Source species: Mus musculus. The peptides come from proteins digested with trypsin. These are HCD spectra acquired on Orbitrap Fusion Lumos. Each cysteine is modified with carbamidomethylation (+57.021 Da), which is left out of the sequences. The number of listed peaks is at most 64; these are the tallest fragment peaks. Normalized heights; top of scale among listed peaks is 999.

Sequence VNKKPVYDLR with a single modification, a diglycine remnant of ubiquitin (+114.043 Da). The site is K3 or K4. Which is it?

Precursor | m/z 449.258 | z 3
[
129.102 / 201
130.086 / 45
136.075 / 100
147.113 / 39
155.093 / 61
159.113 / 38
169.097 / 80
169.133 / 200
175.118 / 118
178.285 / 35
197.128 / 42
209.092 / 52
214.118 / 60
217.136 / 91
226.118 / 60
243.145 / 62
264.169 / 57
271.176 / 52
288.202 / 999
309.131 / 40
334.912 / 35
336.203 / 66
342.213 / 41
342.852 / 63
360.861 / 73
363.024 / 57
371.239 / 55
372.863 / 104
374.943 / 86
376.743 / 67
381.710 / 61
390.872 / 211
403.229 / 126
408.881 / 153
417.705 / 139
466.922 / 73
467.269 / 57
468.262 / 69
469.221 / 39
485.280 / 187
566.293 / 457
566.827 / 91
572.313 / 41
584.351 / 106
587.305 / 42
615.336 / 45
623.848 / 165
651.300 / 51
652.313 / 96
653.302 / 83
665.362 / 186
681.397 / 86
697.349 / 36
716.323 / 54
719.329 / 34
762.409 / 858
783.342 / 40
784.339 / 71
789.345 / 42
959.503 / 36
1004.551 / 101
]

Take b(3) at 342.213 and y(7) at 1004.551: this evidence fits K4 and not K3. The modification is placed on K4, which gives VNKK[GG]PVYDLR.

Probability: 98%
Fragment ions:
175.12,y(1)
288.20,y(2)
403.23,y(3)
566.29,y(4)
665.36,y(5)
762.41,y(6)
381.71,y(6)²⁺
1004.55,y(7)
566.83,y(8)²⁺
623.85,y(9)²⁺
214.12,b(2)
342.21,b(3)
584.35,b(4)
681.40,b(5)
271.18,y(2)-NH3
615.34,y(9)-NH3²⁺
169.13,PV-CO internal
197.13,PV internal
243.15,NK internal
371.24,KK[GG] internal
485.28,NKK[GG] internal
136.08,imm. Y